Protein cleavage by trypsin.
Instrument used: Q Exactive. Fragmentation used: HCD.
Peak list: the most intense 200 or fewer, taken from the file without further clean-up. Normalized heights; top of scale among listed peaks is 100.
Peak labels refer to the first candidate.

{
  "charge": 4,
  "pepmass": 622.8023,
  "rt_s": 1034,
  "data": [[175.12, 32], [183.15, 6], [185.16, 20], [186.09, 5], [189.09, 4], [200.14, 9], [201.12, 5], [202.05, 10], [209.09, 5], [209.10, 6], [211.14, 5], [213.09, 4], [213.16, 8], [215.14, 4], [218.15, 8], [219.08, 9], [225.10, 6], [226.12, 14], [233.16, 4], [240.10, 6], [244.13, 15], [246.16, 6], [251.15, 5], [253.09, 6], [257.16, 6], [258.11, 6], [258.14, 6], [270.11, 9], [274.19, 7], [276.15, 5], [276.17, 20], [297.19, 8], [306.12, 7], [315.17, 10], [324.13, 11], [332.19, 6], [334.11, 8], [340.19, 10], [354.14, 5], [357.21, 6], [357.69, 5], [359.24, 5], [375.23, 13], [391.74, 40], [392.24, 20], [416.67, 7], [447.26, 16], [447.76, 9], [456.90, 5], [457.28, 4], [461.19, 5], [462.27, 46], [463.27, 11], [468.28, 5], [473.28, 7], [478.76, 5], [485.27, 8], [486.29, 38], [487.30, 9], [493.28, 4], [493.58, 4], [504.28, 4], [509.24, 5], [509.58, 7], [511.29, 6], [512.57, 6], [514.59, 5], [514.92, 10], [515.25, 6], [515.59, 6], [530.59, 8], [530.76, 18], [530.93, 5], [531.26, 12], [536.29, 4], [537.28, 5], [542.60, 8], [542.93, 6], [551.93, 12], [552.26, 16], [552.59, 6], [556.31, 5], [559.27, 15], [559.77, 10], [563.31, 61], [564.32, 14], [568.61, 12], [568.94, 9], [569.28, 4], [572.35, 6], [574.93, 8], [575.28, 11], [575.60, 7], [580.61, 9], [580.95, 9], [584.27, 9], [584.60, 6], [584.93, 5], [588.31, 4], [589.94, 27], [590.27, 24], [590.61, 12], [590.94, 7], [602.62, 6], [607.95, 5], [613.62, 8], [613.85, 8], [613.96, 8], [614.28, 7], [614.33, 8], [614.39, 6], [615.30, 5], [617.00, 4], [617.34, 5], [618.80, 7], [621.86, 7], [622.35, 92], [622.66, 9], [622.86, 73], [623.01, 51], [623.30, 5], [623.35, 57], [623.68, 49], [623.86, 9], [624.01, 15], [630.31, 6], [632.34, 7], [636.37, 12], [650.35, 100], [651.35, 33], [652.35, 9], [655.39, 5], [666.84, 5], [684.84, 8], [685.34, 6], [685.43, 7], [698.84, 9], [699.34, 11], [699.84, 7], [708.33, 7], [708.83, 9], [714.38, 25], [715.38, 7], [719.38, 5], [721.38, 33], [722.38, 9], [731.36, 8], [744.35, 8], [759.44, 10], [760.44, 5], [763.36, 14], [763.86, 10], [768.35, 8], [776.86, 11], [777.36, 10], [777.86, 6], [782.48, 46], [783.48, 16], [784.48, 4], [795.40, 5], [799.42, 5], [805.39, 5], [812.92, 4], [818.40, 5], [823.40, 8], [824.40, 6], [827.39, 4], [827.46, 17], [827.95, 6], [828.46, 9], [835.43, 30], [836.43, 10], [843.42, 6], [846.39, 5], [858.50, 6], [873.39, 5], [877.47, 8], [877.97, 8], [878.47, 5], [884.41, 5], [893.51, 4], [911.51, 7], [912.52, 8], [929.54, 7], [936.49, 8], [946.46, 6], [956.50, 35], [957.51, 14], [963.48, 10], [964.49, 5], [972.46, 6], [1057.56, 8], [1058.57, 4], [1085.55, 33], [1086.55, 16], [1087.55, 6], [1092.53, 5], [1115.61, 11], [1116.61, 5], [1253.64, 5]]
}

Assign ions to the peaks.
175.12 is y1, 274.19 is y2, 375.23 is y3, 462.27 is y4, 563.31 is y5, 650.35 is y6, 721.38 is y7, 835.43 is y8, 963.48 is y9, 1092.53 is y10, 615.30 is y11²⁺, 708.33 is y13²⁺, 776.86 is y14²⁺, 219.08 is b2, 334.11 is b3, 575.28 is b5, 823.40 is b7, 936.49 is b8, 537.28 is b9²⁺, 630.31 is b11²⁺, 698.84 is b12²⁺, 763.36 is b13²⁺, 509.24 is b13³⁺, 827.39 is b14²⁺, 551.93 is b14³⁺, 884.41 is b15²⁺, 589.94 is b15³⁺, 613.62 is b16³⁺, 257.16 is y2-NH3, 632.34 is y6-H2O, 818.40 is y8-NH3, 946.46 is y9-NH3, 768.35 is y14-NH3²⁺, 270.11 is b3-CH4SO, 511.29 is b5-CH4SO, 805.39 is b7-H2O, 324.13 is internal-HAD, 357.21 is internal-DKI, 461.19 is internal-HADH, 504.28 is internal-DKIF, 463.27 is y4+i, 509.58 is b13³⁺+i, 552.26 is b14³⁺+i, 552.59 is b14³⁺+2i, 564.32 is y5+i, 590.27 is b15³⁺+i, 590.61 is b15³⁺+2i, 590.94 is b15³⁺+3i, 613.96 is b16³⁺+i, 651.35 is y6+i, 652.35 is y6+2i, 699.34 is b12²⁺+i, 699.84 is b12²⁺+2i, 708.83 is y13²⁺+i, 722.38 is y7+i, 763.86 is b13²⁺+i, 777.36 is y14²⁺+i, 777.86 is y14²⁺+2i, 824.40 is b7+i, 836.43 is y8+i, 964.49 is y9+i

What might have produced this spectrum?
AM[+15.9949]DKIFTLHADHEQNASTSTVR (confidence 99%)

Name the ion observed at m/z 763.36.
The annotation at m/z 763.36 is b13²⁺, which stands for the first 13 residues (AMDKIFTLHADHE), charge 2+.

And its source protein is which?
Citrate synthase (gltA, B6EHU9), residues 219 to 240.